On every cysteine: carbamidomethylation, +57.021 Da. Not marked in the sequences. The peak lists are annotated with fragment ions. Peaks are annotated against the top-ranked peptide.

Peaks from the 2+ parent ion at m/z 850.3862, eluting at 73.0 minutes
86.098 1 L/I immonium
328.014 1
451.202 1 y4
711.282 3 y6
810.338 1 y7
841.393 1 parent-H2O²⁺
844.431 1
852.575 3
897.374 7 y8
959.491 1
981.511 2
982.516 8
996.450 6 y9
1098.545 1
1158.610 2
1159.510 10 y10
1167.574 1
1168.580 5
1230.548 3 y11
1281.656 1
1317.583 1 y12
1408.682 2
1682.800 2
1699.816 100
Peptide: IDGPSAYVSVMEGCSK (prob. 0.99)
Molecular formula: C71H114N18O26S2
Monoisotopic mass: 1698.7593 Da
Mass error: -0.9 ppm
Explained intensity: 21%
Backbone bonds with an ion: 8 of 15
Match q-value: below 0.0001
Protein: tRNA-2-methylthio-N(6)-dimethylallyladenosine synthase (miaB, Q3K6B7)
Protein positions: 144-159
Organism: Pseudomonas fluorescens
Precursor neutral mass: 1698.758 Da
Order not fixed by the main ion series: I1-P4, M11-E12, G13-K16

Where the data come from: Sample source (organism): Pseudomonas fluorescens. Sample details: material: cells; medium: BHI broth; time: 24 h growth; extract: whole-cell lysate, tryptic digest. Protein digestion was performed with trypsin. MS instrument: TripleTOF 6600.